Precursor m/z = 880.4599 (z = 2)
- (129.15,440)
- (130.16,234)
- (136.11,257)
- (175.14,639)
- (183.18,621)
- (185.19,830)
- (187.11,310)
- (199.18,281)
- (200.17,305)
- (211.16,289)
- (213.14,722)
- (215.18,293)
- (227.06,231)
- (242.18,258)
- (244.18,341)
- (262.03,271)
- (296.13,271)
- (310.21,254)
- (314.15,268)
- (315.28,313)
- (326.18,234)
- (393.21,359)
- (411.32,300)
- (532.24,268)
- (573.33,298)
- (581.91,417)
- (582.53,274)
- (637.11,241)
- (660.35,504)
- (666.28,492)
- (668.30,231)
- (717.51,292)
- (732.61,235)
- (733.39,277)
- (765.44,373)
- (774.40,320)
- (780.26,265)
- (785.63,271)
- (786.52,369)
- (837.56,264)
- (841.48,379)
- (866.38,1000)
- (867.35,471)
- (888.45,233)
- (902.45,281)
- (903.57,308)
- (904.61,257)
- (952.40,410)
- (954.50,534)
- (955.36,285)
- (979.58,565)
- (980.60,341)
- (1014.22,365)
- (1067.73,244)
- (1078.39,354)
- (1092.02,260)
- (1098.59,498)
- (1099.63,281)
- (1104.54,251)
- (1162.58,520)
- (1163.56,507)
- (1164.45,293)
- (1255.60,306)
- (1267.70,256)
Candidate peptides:
* VLLDGVFNHVGTDFAR [0.99]
Modifications: none | Explained intensity: 28% | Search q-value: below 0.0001 | Source protein: Alpha-amylase 3 (MSMEG_3576, A0QY91) | Protein positions: 100-115 | Precursor neutral mass: 1758.905 Da
Ions assigned:
y1+: 175.14
a2+: 185.19
b2+: 213.14
b3+: 326.18
y3+: 393.21
y10-H2O++: 573.33
y10++: 582.53
y12++: 660.35
y6+: 666.28
y7+: 765.44
y14++: 774.40
b8-NH3+: 841.48
y8+: 902.45
y10+: 1163.56
y10+ iso1: 1164.45

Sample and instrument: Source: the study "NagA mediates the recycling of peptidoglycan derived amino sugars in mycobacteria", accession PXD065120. Taxonomy: Mycolicibacterium smegmatis. Sample conditions: material: whole cells; medium: Middlebrook 7H9; time: mid-exponential phase (OD600 0.8); genotype: nagA deletion mutant. Digest: trypsin. Recorded on Orbitrap Fusion. MS2 resolution: low (0.5 m/z tolerance).